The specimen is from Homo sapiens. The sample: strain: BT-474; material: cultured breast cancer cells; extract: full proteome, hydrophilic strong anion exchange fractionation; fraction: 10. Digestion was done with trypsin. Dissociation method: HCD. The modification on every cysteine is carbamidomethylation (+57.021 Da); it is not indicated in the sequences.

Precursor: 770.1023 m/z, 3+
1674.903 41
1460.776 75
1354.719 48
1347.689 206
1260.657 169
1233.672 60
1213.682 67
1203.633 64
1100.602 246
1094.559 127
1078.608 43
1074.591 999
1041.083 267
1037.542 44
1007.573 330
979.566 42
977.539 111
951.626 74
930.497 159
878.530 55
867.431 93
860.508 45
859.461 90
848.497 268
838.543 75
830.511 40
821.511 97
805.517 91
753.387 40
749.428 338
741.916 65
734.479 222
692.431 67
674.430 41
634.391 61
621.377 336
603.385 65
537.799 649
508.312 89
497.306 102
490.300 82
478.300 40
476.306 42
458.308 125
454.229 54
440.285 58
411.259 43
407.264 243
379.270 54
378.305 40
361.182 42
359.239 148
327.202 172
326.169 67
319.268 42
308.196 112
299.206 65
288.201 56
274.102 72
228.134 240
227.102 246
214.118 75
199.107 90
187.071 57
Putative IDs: {"(+43.01)-LAPPLVTLLSGEPEVQYVALR": 0.99}
Chemical formula: C106H174N26O31 | Calculated monoisotopic mass: 2307.2838 Da | Intensity explained: 58% | Cleavages seen: 12 of 20 | Protein's organism: Homo sapiens | Precursor neutral mass: 2307.285 Da
Fragment ions: 187.071 -> int GE; 199.107 -> int EP-28; 227.102 -> int EP; 228.134 -> b2; 274.102 -> int SGE; 288.201 -> y2; 308.196 -> int PPL; 326.169 -> int PEV; 359.239 -> y3; 407.264 -> int PPLV; 411.259 -> int PLVT; 454.229 -> int PEVQ; 458.308 -> y4; 508.312 -> int PPLVT; 537.799 -> y9^2; 634.391 -> b6; 749.428 -> y6; 830.511 -> b8-18; 848.497 -> y7; 977.539 -> y8; 1041.083 -> y19^2; 1074.591 -> y9; 1203.633 -> y10; 1260.657 -> y11; 1347.689 -> y12; 1674.903 -> y15